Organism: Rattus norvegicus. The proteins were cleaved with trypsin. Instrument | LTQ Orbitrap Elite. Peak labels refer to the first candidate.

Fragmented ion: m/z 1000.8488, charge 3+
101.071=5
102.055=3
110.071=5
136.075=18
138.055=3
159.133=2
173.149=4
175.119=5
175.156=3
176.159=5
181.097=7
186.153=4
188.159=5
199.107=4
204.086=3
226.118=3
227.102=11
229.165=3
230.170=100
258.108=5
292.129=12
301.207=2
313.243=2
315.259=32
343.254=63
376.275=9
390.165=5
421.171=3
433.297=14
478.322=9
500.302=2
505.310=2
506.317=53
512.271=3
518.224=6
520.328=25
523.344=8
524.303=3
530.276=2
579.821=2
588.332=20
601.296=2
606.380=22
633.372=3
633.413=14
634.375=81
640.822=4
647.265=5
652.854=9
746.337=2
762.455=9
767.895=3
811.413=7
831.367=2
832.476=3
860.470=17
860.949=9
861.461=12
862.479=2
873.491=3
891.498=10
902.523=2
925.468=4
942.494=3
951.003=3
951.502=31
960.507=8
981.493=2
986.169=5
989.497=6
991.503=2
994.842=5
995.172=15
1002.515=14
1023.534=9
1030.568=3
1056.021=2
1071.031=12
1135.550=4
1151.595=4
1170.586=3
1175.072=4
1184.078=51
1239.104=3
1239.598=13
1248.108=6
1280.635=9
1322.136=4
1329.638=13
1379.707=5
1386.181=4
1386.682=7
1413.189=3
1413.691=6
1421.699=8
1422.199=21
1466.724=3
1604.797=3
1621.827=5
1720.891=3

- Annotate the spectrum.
  101.071 is imm(Q), 102.055 is imm(E), 136.075 is imm(Y), 199.107 is internal PE-CO, 226.118 is internal QP, 227.102 is internal PE, 230.170 is intact tag, 258.108 is internal QE, 292.129 is internal YQ, 315.259 is a1, 343.254 is b1, 376.275 is y1, 390.165 is internal PEY, 421.171 is internal EYQ, 433.297 is y2, 478.322 is a2, 506.317 is b2, 518.224 is internal YQPE, 520.328 is y3, 524.303 is y7^2, 579.821 is y8-NH3^2, 588.332 is y8^2, 606.380 is a3, 633.413 is y4, 634.375 is b3, 647.265 is internal PEYQE, 652.854 is y9^2, 746.337 is internal PEYQEV, 762.455 is y5, 767.895 is y11^2, 811.413 is y12^2, 832.476 is a5, 860.470 is b5, 860.949 is y13^2, 873.491 is y6-H2O, 891.498 is y6, 925.468 is y14^2, 989.497 is y15^2, 994.842 is parent-H2O^3, 995.172 is parent-NH3^3, 1023.534 is b6, 1030.568 is y7-NH3, 1071.031 is y16^2, 1135.550 is y17^2, 1151.595 is b7, 1175.072 is y18-H2O^2, 1184.078 is y18^2, 1239.104 is y19-H2O^2, 1239.598 is y19-NH3^2, 1248.108 is y19^2, 1280.635 is b8, 1329.638 is y20^2, 1379.707 is b9, 1466.724 is b10, 1604.797 is y12-NH3, 1621.827 is y12, 1720.891 is y13

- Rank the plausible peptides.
  [TMT6plex]-LYQPEYQEVSTEEQREEISGK[TMT6plex] [0.99]

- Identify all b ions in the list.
  b1, b2, b3, b5, b6, b7, b8, b9 and b10.

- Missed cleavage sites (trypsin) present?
  The sequence shows 1: after R15.

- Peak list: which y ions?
  y1, y2, y3, y4, y5, y6, y7, y8, y9, y11, y12, y13, y14, y15, y16, y17, y18, y19 and y20.